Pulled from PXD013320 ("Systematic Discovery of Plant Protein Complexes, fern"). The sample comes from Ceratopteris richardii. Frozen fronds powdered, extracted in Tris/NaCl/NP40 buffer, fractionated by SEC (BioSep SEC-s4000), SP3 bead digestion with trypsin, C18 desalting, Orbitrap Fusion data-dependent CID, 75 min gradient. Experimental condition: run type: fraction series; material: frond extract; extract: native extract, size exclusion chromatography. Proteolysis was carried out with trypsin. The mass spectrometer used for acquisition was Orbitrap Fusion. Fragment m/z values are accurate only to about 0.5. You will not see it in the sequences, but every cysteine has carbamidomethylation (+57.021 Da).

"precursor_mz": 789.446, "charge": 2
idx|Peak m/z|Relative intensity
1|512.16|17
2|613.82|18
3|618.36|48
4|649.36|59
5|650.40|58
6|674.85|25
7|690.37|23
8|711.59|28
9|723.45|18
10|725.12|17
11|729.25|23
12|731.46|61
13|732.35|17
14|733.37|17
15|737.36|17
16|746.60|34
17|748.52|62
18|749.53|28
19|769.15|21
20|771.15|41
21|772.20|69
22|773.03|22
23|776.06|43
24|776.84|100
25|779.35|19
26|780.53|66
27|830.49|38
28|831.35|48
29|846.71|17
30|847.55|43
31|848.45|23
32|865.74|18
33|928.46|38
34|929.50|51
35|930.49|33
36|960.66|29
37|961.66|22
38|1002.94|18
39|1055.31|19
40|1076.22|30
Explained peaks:
780.53  precursor-H2O++
748.52  y6
731.46  b6
649.36  y5
929.50  b8
618.36  b5
847.55  y7
830.49  b7
930.49  b8 13C
960.66  y8
749.53  y6 13C
848.45  y7 13C
961.66  y8 13C
732.35  b6 13C
Peptide matches:
1. DIEFLLVVPEIYK [0.90]
Mods: none; Elemental formula: C77H120N14O21; Share of listed intensity explained: 42%; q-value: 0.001; Organism: Ceratopteris richardii; Observed mass: 1576.877 Da